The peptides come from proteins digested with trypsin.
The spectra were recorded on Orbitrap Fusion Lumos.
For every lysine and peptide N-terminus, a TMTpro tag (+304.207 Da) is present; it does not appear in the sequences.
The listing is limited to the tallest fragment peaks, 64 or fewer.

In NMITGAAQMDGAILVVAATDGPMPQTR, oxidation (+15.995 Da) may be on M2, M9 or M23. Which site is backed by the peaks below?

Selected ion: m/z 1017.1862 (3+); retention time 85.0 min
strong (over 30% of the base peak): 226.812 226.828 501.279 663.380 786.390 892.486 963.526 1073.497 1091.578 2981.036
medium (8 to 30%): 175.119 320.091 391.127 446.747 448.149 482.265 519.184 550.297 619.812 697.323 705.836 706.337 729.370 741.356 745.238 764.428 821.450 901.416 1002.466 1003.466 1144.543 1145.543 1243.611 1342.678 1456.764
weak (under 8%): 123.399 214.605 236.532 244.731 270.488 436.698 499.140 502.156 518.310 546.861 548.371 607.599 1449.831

Position of the modification: M9. Written out: NMITGAAQM(+15.99)DGAILVVAATDGPMPQTR. Localization to M9 is in line with b3+ at 663.380, b6+ at 892.486 and b7+ at 963.526; localization to M2 is not. The site that agrees with y7+ at 786.390, y10+ at 1073.497 and y12+ at 1243.611 is M9 and not M23.

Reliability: 99%
Matched peaks: y7+ (786.390); b6+ (892.486); y4+ (501.279); b3+ (663.380); b7+ (963.526); b8+ (1091.578); y10+ (1073.497); b2+ (550.297); y12+ (1243.611); y11+ isotope (1145.543); y11+ (1144.543); y13+ (1342.678); y9+ isotope (1003.466); y9+ (1002.466); b4+ (764.428); b5+ (821.450); QM(+15.99)D internal (391.127); M(+15.99)DG internal (320.091); y8+ (901.416); y6+ (729.370); y1+ (175.119); QM(+15.99)DG internal (448.149)